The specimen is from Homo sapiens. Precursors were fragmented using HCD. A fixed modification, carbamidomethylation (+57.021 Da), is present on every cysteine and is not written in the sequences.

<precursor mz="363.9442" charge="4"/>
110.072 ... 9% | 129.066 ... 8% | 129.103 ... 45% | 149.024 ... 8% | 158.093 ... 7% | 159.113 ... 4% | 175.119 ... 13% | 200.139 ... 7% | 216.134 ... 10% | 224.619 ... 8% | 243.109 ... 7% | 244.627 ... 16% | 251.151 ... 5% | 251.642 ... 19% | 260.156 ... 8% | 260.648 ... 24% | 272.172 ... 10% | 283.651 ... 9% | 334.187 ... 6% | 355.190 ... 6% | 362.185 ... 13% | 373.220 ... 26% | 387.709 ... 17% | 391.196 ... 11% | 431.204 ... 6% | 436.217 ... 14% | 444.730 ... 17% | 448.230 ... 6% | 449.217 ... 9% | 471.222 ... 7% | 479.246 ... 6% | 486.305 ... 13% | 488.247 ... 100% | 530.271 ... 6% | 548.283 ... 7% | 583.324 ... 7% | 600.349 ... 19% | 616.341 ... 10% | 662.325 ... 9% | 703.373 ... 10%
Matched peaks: 175.119 y1 +R, 391.196 y3 +SE, 488.247 y4 +P, 244.627 y4²⁺, 616.341 y5 +K, 703.373 y6 +S, 387.709 y7²⁺ +A, 444.730 y8²⁺ +N, 158.093 y1-NH3, 471.222 y4-NH3, 436.217 y8-NH3²⁺, 362.185 b3-NH3, 448.230 b4-H2O, 449.217 b4-NH3, 224.619 b4-H2O²⁺, 548.283 b5-NH3, 662.325 b6-NH3, 216.134 SK internal, 251.151 LH internal, 110.072 H immonium
Proposed peptide: QLHSVNASKPSER
Estimated confidence: firm
Alternatives: none close
Modified residues: none; Molecular formula: C60H101N21O21; Calculated mass: 1451.7481 Da; Intensity explained: 55%; Backbone bonds with an ion: 7 of 12; From protein: Serine/threonine-protein kinase PLK1 (PLK1, P53350); Protein positions: 380-392; Species: Homo sapiens; Order not shown by the fragments: Q1-V5, S11-E12